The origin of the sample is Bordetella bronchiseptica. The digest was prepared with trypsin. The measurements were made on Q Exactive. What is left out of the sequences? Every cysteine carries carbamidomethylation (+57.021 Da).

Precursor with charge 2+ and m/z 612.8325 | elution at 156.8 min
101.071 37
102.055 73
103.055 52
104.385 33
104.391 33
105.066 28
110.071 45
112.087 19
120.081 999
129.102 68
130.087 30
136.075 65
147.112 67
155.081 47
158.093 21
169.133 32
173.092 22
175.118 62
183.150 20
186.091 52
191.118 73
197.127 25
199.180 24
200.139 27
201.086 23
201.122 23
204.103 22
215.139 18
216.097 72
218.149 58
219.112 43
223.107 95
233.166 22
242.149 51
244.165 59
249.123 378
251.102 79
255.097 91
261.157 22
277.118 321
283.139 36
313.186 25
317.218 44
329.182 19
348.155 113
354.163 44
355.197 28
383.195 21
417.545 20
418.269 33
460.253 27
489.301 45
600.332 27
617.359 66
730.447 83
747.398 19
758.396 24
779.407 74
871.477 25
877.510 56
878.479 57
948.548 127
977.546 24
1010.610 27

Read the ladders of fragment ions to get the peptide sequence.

Charge 2+ and m/z 612.8325 put the neutral mass of the precursor at 1223.650 Da.

The y series goes from the C-terminus, and its starting value is water plus a proton (19.018):
y1 147.112: +128.094 = K
y2 218.149: +71.037 = A
y3 317.218: +99.069 = V
y4 418.269: +101.051 = T
y5 489.301: +71.032 = A
y6 617.359: +128.058 = Q
y7 730.447: +113.088 = L/I
y8 877.510: +147.063 = F
y9 948.548: +71.038 = A
From the final y ion to the full peptide (MH+): 276.11 = a gap, perhaps E + F

The b series goes from the N-terminus, and its starting value is a proton (1.007):
b2 277.118: +276.111 = a gap, perhaps E + F
b3 348.155: +71.037 = A

So far the sequence reads [276.111]AFLQATVAK, with masses in place of the unread parts. Leu and Ile weigh the same, so both are written L.

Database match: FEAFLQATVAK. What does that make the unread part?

FE weighs 276.111, for the gap of 276.111.
The peptide's calculated mass is 1223.655 Da.

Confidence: confident
Assigned peaks: 120.08 immonium F; 249.12 a2; 277.12 b2; 948.55 y9; 348.16 b3; 730.45 y7; 191.12 int. AF-CO; 102.06 immonium E; 129.10 y1-H2O; 147.11 y1; 617.36 y6; 218.15 y2; 877.51 y8; 242.15 int. LQ; 155.08 int. AT-H2O; 489.30 y5; 317.22 y3; 219.11 int. AF; 101.07 immonium Q; 418.27 y4; 130.09 y1-NH3; 600.33 y6-NH3; 200.14 y2-H2O; 460.25 int. AFLQ; 313.19 int. LQA; 201.09 int. EA; 201.12 y2-NH3; 233.17 int. FL-CO; 173.09 int. AT; 261.16 int. FL